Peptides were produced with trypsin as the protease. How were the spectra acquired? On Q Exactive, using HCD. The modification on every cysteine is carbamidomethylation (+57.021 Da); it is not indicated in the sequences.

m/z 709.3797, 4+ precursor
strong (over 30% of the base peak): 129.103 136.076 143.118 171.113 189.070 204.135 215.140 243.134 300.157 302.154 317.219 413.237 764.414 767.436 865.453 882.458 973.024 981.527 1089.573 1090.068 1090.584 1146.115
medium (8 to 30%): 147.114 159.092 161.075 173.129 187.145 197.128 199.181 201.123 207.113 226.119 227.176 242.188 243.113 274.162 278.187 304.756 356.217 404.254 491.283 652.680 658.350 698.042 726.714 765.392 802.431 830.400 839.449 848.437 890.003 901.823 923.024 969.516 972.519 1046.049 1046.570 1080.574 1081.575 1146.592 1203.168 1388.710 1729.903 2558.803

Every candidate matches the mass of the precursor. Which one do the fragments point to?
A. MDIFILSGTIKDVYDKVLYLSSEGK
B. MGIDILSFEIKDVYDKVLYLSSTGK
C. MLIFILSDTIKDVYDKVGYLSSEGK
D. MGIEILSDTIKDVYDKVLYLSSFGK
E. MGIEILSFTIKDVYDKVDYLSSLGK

Choose E, MGIEILSFTIKDVYDKVDYLSSLGK.

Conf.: almost certain
Marked peaks:
- y1, 147.114
- y2, 204.135
- y3, 317.219
- y4, 404.254
- y5, 491.283
- y7, 767.436
- y8, 882.458
- y9, 981.527
- y15, 1729.903
- y15^2, 865.453
- y17^2, 972.519
- y18^2, 1046.049
- y19^2, 1089.573
- y19^3, 726.714
- y20^2, 1146.115
- y20^3, 764.414
- y24^3, 901.823
- b2, 189.070
- b3, 302.154
- y1-H2O, 129.103
- y19-H2O^2, 1080.574
- a2, 161.075
- a3, 274.162
- internal GIE, 300.157
- internal IEI, 356.217
- Y immonium, 136.076
- y19^2 M+1, 1090.068